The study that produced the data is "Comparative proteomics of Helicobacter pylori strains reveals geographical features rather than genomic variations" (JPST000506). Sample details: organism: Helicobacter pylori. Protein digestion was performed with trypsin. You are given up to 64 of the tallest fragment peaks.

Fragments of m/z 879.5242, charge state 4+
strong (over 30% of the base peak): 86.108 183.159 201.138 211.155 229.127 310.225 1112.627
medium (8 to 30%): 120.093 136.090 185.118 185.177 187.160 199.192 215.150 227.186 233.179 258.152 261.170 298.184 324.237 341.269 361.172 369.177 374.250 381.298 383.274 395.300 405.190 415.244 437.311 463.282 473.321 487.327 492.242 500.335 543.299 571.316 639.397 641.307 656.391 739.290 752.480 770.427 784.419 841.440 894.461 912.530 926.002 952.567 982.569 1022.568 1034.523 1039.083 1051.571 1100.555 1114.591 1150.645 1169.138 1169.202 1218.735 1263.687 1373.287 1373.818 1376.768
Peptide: DILTTLLPLVVLFLIFYFLIVRPQRQQQK, 90%
PTMs: none
Chemical formula: C171H276N40O39
Calculated monoisotopic mass: 3514.0843 Da
Bonds covered: 9 of 28
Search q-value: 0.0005
From protein: Sec translocon accessory complex subunit YajC (yajC, O26075)
Order taken from the database: D1-I2, L3-L7, P8-V10, F16-R22, P23-K29
Annotated peaks:
m/z 912.530: y7
m/z 926.002: y14++
m/z 982.569: y15++
m/z 1039.083: y16++
m/z 1112.627: y17++
m/z 1169.202: y18++
m/z 1218.735: y19++
m/z 1373.287: y22++
m/z 229.127: b2
m/z 258.152: y2-NH3
m/z 1051.571: y8-NH3
m/z 1150.645: y9-NH3
m/z 1263.687: y10-NH3
m/z 1376.768: y11-NH3
m/z 752.480: b7-H2O
m/z 374.250: int. LFL
m/z 437.311: int. LLPL
m/z 473.321: int. VLFL
m/z 487.327: int. LFLI